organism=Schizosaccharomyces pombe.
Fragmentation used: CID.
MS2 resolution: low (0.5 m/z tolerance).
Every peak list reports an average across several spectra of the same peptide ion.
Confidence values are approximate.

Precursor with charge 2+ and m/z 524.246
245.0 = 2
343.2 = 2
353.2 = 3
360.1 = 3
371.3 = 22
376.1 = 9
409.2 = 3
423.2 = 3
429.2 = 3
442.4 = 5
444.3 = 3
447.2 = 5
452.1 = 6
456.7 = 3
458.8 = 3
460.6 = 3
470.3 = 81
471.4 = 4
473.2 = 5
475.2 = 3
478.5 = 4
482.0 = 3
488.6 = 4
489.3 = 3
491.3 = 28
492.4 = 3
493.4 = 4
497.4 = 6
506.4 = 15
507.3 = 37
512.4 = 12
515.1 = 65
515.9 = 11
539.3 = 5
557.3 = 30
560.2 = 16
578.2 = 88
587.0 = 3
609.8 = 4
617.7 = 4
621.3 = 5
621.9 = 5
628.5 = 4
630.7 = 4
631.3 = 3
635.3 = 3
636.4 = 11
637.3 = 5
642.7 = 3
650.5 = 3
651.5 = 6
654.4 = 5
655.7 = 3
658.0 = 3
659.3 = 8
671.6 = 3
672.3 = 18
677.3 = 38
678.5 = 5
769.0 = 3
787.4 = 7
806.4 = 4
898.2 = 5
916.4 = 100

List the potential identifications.
#1 AGLEVSDDEL: 0.99

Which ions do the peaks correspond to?
- 916.4: b(9)
- 578.2: y(5)
- 470.3: b(5)
- 515.1: prec-H2O++
- 677.3: y(6)
- 557.3: b(6)
- 491.3: y(4)
- 371.3: b(4)
- 672.3: b(7)
- 560.2: y(5)-H2O
- 376.1: y(3)
- 659.3: y(6)-H2O
- 787.4: b(8)
- 473.2: y(4)-H2O
- 539.3: b(6)-H2O
- 654.4: b(7)-H2O
- 806.4: y(7)
- 471.4: b(5) 13C
- 353.2: b(4)-H2O
- 492.4: y(4) 13C
- 343.2: a(4)

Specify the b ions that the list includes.
b4, b5, b6, b7, b8 and b9.

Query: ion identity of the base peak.
That's b(9) at m/z 916.4, in other words the first 9 residues (AGLEVSDDE), charge 1+.

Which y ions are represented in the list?
y3, y4, y5, y6 and y7.